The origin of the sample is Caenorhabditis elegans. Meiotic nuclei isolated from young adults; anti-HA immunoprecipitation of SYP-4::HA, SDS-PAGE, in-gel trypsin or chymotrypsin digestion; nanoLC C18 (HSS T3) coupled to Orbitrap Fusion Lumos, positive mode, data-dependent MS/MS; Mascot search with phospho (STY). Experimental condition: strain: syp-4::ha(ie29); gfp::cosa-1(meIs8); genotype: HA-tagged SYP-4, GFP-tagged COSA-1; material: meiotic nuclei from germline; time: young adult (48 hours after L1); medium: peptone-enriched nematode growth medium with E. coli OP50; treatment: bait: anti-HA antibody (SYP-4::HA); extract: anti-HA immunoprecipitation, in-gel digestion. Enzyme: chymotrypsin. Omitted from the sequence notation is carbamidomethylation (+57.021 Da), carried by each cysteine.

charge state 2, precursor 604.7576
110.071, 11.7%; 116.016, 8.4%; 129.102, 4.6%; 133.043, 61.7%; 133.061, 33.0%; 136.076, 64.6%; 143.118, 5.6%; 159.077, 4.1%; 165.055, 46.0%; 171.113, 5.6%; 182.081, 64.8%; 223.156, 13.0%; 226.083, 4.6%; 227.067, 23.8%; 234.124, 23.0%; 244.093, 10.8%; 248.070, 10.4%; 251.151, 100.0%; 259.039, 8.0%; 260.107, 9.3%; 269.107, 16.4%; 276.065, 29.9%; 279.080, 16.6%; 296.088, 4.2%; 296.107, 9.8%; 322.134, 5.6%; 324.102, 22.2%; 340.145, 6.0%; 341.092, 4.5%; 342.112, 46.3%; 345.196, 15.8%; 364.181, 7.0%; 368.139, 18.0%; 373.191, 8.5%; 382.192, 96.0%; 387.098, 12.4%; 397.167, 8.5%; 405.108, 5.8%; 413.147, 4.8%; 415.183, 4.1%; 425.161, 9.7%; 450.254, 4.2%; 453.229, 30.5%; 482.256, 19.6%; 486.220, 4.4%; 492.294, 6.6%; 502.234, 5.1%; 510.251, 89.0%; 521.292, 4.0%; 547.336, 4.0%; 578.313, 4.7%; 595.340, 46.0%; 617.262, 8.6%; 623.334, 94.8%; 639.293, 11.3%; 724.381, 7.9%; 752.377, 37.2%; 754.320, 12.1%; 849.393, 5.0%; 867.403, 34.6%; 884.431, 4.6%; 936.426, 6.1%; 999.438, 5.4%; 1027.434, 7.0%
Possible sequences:
- LHMAGIEDCY, 99%
Modified residues: only the fixed ones; Formula: C51H77N13O17S2; Calculated mass: 1207.5002 Da; Mass error: +0.4 ppm; Cleavages seen: 8 of 9; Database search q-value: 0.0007; Organism: Caenorhabditis elegans; Measured neutral mass: 1207.501 Da
Marked peaks:
251.151	b2
382.192	b3
623.334	b6
510.251	b5
182.081	y1
136.076	immonium Y
133.043	immonium C(cam)
342.112	y2
595.340	a6
752.377	b7
867.403	b8
453.229	b4
276.065	int DC
324.102	y2-H2O
482.256	a5
269.107	int HM
223.156	a2
387.098	int EDC-H2O
110.071	immonium H
248.070	int DC-CO
260.107	int MAG
373.191	int MAGI
397.167	int HMAG
724.381	a7
364.181	b3-H2O
1027.434	b9
340.145	int HMA
405.108	int EDC
143.118	int GI-CO
171.113	int GI
999.438	a9
849.393	b8-H2O
415.183	int GIED